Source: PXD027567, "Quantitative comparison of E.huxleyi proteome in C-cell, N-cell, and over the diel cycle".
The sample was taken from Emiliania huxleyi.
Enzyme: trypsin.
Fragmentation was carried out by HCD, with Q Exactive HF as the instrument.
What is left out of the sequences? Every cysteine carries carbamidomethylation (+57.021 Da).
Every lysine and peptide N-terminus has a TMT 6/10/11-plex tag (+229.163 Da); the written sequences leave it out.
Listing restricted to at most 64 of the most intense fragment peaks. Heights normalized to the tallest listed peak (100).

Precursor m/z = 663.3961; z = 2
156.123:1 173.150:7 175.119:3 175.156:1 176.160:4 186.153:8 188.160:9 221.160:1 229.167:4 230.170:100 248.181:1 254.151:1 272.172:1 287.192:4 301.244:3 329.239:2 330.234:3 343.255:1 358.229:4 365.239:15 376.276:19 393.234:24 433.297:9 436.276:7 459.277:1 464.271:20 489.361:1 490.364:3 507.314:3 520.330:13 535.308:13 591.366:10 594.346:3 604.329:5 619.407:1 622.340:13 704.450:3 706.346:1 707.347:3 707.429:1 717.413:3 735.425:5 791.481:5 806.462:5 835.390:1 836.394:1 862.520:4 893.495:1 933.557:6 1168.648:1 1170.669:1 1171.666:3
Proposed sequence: YAASLASGK
Confidence: almost certain, 99%
Elemental formula: C54[13C]8H102N12[15N]2O17
Monoisotopic mass: 1324.7756 Da
Explained intensity: 78%
Bond coverage: 8 of 8
Measured neutral mass: 1324.778 Da
Stretches of unproven order: none
Peak annotations: {"intact tag": 230.170, "a1": 365.239, "y1": 376.276, "b1": 393.234, "y2": 433.297, "a2": 436.276, "b2": 464.271, "a3": 507.314, "y3": 520.330, "b3": 535.308, "y4": 591.366, "a4": 594.346, "b4-H2O": 604.329, "b4": 622.340, "y5": 704.450, "a5": 707.429, "b5-H2O": 717.413, "b5": 735.425, "y6": 791.481, "b6": 806.462, "y7": 862.520, "b7": 893.495, "y8": 933.557}